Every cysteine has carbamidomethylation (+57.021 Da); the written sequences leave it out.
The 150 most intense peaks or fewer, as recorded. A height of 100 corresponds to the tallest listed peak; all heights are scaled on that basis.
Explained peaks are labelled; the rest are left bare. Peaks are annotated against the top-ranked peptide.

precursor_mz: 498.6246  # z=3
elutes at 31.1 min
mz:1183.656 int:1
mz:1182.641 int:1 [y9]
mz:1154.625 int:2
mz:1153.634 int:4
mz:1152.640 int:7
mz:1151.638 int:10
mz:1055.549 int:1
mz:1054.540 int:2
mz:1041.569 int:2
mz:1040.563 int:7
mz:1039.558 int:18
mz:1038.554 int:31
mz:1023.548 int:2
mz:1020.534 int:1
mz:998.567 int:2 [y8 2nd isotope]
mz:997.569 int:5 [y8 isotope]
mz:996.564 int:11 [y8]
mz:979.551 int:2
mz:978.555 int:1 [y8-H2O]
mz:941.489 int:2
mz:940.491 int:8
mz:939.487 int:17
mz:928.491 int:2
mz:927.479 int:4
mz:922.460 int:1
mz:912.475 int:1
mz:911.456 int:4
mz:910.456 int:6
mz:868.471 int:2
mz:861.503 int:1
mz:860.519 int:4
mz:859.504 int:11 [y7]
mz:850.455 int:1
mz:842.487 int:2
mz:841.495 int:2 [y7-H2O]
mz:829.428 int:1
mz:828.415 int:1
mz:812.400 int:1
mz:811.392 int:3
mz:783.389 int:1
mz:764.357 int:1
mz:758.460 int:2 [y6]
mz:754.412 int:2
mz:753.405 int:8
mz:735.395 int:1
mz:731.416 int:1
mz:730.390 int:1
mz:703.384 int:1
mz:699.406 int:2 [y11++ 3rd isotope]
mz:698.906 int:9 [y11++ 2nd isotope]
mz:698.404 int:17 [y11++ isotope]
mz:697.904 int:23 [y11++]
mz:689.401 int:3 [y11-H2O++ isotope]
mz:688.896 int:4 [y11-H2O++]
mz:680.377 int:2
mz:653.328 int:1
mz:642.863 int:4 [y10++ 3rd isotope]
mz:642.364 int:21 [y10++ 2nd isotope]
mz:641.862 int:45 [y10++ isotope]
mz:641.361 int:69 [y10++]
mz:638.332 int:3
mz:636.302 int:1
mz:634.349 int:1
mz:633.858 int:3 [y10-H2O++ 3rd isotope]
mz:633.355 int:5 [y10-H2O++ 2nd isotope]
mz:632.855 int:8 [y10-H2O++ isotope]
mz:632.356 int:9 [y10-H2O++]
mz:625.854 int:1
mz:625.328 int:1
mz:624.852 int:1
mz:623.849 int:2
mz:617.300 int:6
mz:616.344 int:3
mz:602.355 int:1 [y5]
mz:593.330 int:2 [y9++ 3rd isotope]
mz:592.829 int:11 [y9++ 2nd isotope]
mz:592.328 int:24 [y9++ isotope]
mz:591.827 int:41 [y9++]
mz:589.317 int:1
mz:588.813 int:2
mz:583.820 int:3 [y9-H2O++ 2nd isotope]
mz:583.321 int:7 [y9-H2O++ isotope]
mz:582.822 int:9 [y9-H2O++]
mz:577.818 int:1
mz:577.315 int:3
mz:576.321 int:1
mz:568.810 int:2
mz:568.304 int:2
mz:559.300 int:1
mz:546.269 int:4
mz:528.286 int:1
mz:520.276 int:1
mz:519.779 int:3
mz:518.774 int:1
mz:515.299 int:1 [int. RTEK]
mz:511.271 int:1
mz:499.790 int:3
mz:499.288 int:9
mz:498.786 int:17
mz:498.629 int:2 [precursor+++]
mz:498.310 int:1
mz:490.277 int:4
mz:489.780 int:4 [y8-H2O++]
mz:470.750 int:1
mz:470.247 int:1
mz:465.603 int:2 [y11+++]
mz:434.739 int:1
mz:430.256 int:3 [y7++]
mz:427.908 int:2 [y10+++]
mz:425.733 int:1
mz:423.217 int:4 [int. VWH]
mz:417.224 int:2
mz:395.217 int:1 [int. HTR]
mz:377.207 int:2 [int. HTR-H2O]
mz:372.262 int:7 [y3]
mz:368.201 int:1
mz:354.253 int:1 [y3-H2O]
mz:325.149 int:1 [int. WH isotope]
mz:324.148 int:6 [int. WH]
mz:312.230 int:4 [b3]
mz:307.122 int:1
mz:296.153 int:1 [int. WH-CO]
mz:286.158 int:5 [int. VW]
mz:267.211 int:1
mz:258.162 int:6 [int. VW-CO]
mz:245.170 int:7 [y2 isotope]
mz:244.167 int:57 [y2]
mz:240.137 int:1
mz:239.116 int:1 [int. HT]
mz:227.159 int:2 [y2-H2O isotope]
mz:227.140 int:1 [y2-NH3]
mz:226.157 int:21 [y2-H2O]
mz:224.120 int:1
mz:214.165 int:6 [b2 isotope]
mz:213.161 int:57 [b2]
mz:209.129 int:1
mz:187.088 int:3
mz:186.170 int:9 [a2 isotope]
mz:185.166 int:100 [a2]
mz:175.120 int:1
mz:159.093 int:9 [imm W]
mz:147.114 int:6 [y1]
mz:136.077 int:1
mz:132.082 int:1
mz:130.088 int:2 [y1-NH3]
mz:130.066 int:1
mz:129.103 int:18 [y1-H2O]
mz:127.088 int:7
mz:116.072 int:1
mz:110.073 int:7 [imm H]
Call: VLVWHTRTEKPK
Conf.: very high
PTMs: none; Elemental formula: C69H112N20O17; Precursor mass error: +0.4 ppm; Explained intensity: 73%; Cleavages seen: 10 of 11; Protein's organism: Homo sapiens; Precursor neutral mass: 1492.852 Da; Order not shown by the fragments: T8-E9

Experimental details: The sample material stems from Homo sapiens. Digest: trypsin. The peptide ions were fragmented by HCD.